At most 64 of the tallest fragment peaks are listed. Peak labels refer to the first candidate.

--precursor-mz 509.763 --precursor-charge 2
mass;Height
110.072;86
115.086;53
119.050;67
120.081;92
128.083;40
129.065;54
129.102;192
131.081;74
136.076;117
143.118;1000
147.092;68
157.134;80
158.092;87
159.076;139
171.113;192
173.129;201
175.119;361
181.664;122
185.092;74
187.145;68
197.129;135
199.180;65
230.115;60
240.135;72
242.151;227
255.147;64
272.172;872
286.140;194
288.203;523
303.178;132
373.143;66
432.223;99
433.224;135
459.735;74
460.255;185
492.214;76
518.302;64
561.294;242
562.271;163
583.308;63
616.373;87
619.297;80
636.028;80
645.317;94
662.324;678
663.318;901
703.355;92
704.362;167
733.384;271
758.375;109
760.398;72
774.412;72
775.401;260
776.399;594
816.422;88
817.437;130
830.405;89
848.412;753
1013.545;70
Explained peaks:
y1 +R	175.119
y2 +L	288.203
y4 +GD	460.255
y7 +ATT	733.384
y8 +D	848.412
b2 +GI	171.113
b3 +D	286.140
y1-NH3	158.092
y6-NH3	645.317
y8-H2O	830.405
a2	143.118
Top hit: GIDATTGDLR (0.99)
Theoretical neutral mass: 1017.5091 Da | Intensity explained: 33% | Organism: Mycobacterium tuberculosis | Stretches of unproven order: G1-I2, A4-T6, G7-D8

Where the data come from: Sample: Mycobacterium tuberculosis H37Rv. The digesting enzyme was trypsin. Instrument | Orbitrap Eclipse.